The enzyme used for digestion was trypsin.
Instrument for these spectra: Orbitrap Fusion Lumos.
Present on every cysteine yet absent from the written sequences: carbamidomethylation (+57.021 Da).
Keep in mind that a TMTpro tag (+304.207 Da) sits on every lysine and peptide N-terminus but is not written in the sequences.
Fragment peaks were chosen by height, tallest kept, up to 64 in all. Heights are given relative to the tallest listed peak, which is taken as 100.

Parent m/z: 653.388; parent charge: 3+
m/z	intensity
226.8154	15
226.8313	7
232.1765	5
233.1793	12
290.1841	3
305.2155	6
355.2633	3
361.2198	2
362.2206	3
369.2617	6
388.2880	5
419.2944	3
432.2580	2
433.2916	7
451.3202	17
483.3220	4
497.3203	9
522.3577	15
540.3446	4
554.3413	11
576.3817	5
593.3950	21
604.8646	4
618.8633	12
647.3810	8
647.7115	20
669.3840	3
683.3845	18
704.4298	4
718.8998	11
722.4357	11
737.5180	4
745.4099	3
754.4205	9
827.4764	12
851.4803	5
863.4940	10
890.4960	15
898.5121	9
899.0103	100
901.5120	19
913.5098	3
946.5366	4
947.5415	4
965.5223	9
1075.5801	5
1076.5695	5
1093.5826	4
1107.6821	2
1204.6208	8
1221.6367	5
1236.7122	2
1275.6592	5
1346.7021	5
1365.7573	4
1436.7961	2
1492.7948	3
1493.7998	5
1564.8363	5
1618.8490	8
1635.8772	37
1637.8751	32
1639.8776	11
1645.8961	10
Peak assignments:
mz,ion
451.3202,y(1)
522.3577,y(2)
593.3950,y(3)
722.4357,y(4)
851.4803,y(5)
965.5223,y(6)
1093.5826,y(7)
1221.6367,y(8)
737.5180,b(1)
369.2617,b(1)++
433.2916,b(2)++
497.3203,b(3)++
1107.6821,b(4)
554.3413,b(4)++
1236.7122,b(5)
618.8633,b(5)++
1365.7573,b(6)
683.3845,b(6)++
1436.7961,b(7)
718.8998,b(7)++
754.4205,b(8)++
704.4298,y(4)-H2O
1075.5801,y(7)-H2O
1204.6208,y(8)-NH3
745.4099,b(8)-H2O++
647.3810,p-H2O+++
647.7115,p-NH3+++
305.2155,cleaved tag
Best match: KQQNEEAAK, very high
Chemical formula: C66[13C]21H147N17[15N]6O26
Theoretical neutral mass: 1957.1414 Da
Explained intensity: 39%
Bond coverage: 8 of 8
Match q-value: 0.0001
Order taken from the database: none